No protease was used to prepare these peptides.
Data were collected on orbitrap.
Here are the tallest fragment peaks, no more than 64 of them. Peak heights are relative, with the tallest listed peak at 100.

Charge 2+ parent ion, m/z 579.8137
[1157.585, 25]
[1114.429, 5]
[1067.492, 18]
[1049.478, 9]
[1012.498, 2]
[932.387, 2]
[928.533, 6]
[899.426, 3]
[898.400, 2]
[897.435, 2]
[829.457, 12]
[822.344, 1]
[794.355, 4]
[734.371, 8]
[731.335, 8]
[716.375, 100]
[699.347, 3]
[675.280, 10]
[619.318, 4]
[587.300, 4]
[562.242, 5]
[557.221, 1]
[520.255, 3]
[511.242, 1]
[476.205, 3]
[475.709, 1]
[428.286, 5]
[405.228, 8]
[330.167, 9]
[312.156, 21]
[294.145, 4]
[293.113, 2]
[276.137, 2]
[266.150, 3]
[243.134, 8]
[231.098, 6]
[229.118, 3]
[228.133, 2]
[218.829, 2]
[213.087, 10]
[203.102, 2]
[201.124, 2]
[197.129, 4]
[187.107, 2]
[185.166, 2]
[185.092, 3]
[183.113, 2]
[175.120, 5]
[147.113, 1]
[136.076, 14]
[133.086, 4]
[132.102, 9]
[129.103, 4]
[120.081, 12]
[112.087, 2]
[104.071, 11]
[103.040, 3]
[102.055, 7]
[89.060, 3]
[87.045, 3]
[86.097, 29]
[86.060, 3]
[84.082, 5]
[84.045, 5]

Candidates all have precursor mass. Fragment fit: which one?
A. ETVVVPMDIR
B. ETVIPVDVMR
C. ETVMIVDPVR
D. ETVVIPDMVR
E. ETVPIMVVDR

B fits best.

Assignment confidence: 99%
Fragment assignments: 175.120 y(1), 405.228 y(3), 520.255 y(4), 619.318 y(5), 716.375 y(6), 829.457 y(7), 928.533 y(8), 231.098 b(2), 330.167 b(3), 699.347 y(6)-NH3, 213.087 b(2)-H2O, 312.156 b(3)-H2O, 102.055 a(1), 203.102 a(2), 183.113 internal TV-H2O, 197.129 internal PV, 201.124 internal TV, 84.045 Imm-E-H2O, 86.097 Imm-L/I, 112.087 Imm-R-NH3